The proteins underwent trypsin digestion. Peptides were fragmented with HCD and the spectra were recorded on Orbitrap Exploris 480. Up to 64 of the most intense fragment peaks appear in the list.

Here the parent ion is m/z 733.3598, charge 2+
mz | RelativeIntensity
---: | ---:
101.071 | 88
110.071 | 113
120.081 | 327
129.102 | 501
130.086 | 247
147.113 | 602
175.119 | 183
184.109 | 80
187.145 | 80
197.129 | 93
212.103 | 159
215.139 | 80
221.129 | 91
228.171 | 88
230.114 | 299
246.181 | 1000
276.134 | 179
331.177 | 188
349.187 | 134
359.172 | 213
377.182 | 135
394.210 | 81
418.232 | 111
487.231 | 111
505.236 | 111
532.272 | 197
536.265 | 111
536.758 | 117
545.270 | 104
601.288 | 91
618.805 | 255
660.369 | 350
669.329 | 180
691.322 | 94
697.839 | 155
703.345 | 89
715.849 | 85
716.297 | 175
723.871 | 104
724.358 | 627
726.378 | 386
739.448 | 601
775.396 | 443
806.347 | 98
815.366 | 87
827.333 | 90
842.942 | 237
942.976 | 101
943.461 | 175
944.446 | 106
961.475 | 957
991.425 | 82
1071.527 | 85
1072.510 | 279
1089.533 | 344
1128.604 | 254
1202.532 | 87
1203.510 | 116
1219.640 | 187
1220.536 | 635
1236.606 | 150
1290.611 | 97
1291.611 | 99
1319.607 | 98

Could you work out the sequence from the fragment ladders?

Precursor (2+) at m/z 733.3598: neutral mass 1464.705 Da.

y ions: C-terminus first, starting mass water plus a proton (19.018):
y1 147.113: +128.095 = K
y2 246.181: +99.068 = V
y4 418.232: +172.051 = a gap that may be D + G (this step gives no order)
y5 532.272: +114.040 = N
y6 660.369: +128.097 = K
y7 775.396: +115.027 = D
y8 961.475: +186.079 = W
y9 1089.533: +128.058 = Q
y10 1236.606: +147.073 = F
Last y -> MH+ (whole peptide): 229.11 = a gap that may be Q + T (this step gives no order)

b series, N-terminal end first, starting from the mass of a proton (1.007):
b(n) 230.114: +229.107 = a gap that may be Q + T (this step gives no order)
b(n) 377.182: +147.068 = F
b(n) 691.322: +314.140 = a gap that may be Q + W (this step gives no order)
b(n) 806.347: +115.025 = D
b(n) 1220.536: +414.189 = an unassigned stretch
b(n) 1319.607: +99.071 = V
From the last b ion to the whole peptide (MH+, less water): 128.09 = K

Reading, N- to C-terminus: [229.107 Da]FQWDKN[172.051 Da]VK (unresolved stretches are given as masses).

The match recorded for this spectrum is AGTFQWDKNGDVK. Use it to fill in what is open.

229.107 Da is AGT, whose residues add up to 229.106.
172.051 Da is GD, whose residues add up to 172.048.
Peptide mass: 1464.700 Da (calculated).

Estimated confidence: near certain, 99%
Assignments: 147.113: y1+ | 246.181: y2+ | 418.232: y4+ | 532.272: y5+ | 660.369: y6+ | 775.396: y7+ | 961.475: y8+ | 1089.533: y9+ | 545.270: y9++ | 1236.606: y10+ | 618.805: y10++ | 669.329: y11++ | 697.839: y12++ | 230.114: b3+ | 377.182: b4+ | 691.322: b6+ | 806.347: b7+ | 1220.536: b11+ | 1319.607: b12+ | 129.102: y1-H2O+ | 130.086: y1-NH3+ | 228.171: y2-H2O+ | 943.461: y8-H2O+ | 944.446: y8-NH3+ | 1071.527: y9-H2O+ | 1072.510: y9-NH3+ | 536.265: y9-H2O++ | 536.758: y9-NH3++ | 212.103: b3-H2O+ | 359.172: b4-H2O+ | 487.231: b5-H2O+ | 1202.532: b11-H2O+ | 1203.510: b11-NH3+ | 101.071: a2+ | 349.187: a4+ | 1291.611: a12+ | 724.358: precursor-H2O++ | 276.134: int. FQ | 120.081: F immonium